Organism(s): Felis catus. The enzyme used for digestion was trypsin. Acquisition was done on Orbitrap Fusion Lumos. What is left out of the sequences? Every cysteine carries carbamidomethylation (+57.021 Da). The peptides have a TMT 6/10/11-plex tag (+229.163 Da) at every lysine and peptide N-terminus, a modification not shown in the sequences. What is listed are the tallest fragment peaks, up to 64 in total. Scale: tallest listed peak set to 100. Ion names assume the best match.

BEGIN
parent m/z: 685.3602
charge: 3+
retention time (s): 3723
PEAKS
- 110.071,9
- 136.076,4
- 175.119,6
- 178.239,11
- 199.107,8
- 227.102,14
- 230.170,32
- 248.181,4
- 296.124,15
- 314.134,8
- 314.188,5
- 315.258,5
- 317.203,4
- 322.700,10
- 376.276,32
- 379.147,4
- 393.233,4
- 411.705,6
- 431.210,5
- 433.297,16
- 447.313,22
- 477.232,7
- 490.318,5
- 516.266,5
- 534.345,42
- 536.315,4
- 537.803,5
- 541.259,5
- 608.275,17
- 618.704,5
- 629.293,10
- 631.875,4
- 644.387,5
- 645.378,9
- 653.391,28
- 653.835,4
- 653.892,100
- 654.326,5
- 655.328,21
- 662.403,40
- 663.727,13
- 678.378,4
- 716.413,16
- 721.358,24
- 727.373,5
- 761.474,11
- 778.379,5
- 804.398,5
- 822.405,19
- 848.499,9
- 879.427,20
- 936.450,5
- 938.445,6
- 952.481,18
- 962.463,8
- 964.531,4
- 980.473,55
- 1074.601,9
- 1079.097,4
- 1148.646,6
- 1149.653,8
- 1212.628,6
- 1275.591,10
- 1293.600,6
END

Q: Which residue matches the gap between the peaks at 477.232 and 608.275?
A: Delta = 131.043; match: methionine (M) (residue mass 131.040).

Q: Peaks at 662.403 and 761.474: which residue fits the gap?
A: The gap comes to 99.071. The residue that fits is valine (V), residue mass 99.068.

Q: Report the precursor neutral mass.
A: 2053.059 Da, from (m/z − 1.00728) × 3.

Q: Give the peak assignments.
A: {"376.28": "y1 +K", "447.31": "y2 +A", "534.35": "y3 +S", "662.40": "y4 +Q", "761.47": "y5 +V", "848.50": "y6 +S", "1074.60": "y8 +PE", "537.80": "y8++", "317.20": "b1 +S", "477.23": "b2 +C", "608.28": "b3 +M", "721.36": "b4 +L", "822.41": "b5 +T", "879.43": "b6 +G", "980.47": "b7 +T", "1293.60": "b10 +PES", "644.39": "y4-H2O", "645.38": "y4-NH3", "322.70": "y4-H2O++", "804.40": "b5-H2O", "962.46": "b7-H2O", "1275.59": "b10-H2O", "952.48": "a7", "199.11": "internal-TP", "227.10": "internal-PE", "296.12": "internal-PES-H2O", "314.13": "internal-PES", "541.26": "internal-PESVQ", "230.17": "intact tag"}

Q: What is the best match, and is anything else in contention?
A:
* SCMLTGTPESVQSAK | confident